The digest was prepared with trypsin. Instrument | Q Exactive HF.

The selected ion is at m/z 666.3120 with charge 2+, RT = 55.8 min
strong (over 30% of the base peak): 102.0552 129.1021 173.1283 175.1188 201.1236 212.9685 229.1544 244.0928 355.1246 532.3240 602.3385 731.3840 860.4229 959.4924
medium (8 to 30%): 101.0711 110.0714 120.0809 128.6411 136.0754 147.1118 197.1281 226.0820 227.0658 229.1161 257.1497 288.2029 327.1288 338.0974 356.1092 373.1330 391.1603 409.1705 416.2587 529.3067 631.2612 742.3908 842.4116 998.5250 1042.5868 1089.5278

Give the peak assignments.
101.0711 is immonium Q, 102.0552 is a1, 175.1188 is y1, 201.1236 is internal-EV-CO, 226.0820 is b2-H2O, 227.0658 is b2-NH3, 229.1161 is internal-EV, 244.0928 is b2, 288.2029 is y2, 355.1246 is b3-H2O, 356.1092 is b3-NH3, 373.1330 is b3, 416.2587 is y3, 602.3385 is y4, 731.3840 is y5, 842.4116 is y6-H2O, 860.4229 is y6, 959.4924 is y7

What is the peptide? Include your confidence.
ENEVEEWQLR (almost certain)

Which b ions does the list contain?
b2 and b3.

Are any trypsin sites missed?
Zero.

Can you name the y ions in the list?
y1, y2, y3, y4, y5, y6 and y7.